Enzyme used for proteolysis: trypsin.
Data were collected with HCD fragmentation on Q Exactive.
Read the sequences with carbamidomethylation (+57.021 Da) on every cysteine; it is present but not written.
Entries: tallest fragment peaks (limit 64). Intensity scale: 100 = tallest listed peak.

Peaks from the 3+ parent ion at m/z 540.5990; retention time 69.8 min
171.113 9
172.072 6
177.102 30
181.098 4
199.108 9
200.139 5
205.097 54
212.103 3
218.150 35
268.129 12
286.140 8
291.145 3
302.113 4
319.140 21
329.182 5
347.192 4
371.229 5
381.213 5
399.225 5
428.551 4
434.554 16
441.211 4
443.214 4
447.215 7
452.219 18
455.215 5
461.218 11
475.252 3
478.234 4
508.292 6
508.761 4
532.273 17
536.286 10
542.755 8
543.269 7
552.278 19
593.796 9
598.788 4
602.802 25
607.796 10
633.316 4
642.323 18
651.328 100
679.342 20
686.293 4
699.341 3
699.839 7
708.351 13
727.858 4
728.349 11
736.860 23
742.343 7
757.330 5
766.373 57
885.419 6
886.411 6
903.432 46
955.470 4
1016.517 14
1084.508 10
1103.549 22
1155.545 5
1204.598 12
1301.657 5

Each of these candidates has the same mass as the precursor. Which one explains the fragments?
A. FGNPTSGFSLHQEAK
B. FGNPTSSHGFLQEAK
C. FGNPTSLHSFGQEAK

Choose C, FGNPTSLHSFGQEAK.

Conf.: 99%
What each peak is: 218.15 -> y2, 347.19 -> y3, 475.25 -> y4, 532.27 -> y5, 679.34 -> y6, 766.37 -> y7, 903.43 -> y8, 452.22 -> y8++, 1016.52 -> y9, 508.76 -> y9++, 1103.55 -> y10, 552.28 -> y10++, 1204.60 -> y11, 602.80 -> y11++, 1301.66 -> y12, 651.33 -> y12++, 434.55 -> y12+++, 708.35 -> y13++, 736.86 -> y14++, 205.10 -> b2, 319.14 -> b3, 200.14 -> y2-H2O, 329.18 -> y3-H2O, 885.42 -> y8-H2O, 886.41 -> y8-NH3, 443.21 -> y8-H2O++, 543.27 -> y10-H2O++, 593.80 -> y11-H2O++, 642.32 -> y12-H2O++, 699.84 -> y13-NH3++, 727.86 -> y14-H2O++, 302.11 -> b3-NH3, 699.34 -> b7-H2O, 177.10 -> a2, 291.15 -> a3, 171.11 -> PT-CO internal, 172.07 -> GN internal, 181.10 -> PT-H2O internal, 199.11 -> PT internal, 212.10 -> NP internal, 268.13 -> PTS-H2O internal, 286.14 -> PTS internal, 399.23 -> PTSL internal, 536.29 -> PTSLH internal